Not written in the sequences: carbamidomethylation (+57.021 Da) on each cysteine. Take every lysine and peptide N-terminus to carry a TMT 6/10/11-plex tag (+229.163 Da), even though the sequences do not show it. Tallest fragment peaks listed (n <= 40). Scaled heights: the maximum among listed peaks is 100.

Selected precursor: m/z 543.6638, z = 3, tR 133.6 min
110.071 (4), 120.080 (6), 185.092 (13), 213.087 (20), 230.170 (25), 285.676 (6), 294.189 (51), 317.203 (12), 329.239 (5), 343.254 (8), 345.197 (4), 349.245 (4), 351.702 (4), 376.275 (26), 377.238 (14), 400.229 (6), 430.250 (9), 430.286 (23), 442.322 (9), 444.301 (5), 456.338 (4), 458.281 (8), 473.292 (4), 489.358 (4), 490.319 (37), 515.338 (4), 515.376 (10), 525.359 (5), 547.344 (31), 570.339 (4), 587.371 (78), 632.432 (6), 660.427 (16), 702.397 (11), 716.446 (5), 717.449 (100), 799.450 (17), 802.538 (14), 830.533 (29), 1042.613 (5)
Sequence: FIGIGLPDPNK
Match confidence: confident, 99%
Mods: only the fixed ones
Molecular formula: C71[13C]8H127N15[15N]2O19
Calculated mass: 1627.9703 Da
Share of listed intensity explained: 81%
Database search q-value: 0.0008
Peptide ends: one end was not made by the enzyme
Order taken from the database: P9-N10
Fragment assignments: 376.28 = y(1), 587.37 = y(3), 294.19 = y(3)++, 702.40 = y(4), 351.70 = y(4)++, 799.45 = y(5), 400.23 = y(5)++, 570.34 = y(9)++, 377.24 = b(1), 490.32 = b(2), 547.34 = b(3), 660.43 = b(4), 717.45 = b(5), 830.53 = b(6), 1042.61 = b(8), 473.29 = y(2)-NH3, 285.68 = y(3)-NH3++, 349.25 = a(1), 632.43 = a(4), 802.54 = a(6), 185.09 = int(PD-CO), 213.09 = int(PD), 120.08 = immonium F, 230.17 = cleaved tag

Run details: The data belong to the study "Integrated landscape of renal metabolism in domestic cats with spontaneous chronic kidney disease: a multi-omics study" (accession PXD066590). Origin (species): Felis catus. The sample: material: kidney medulla. enzyme=trypsin. These spectra were measured on Orbitrap Fusion Lumos.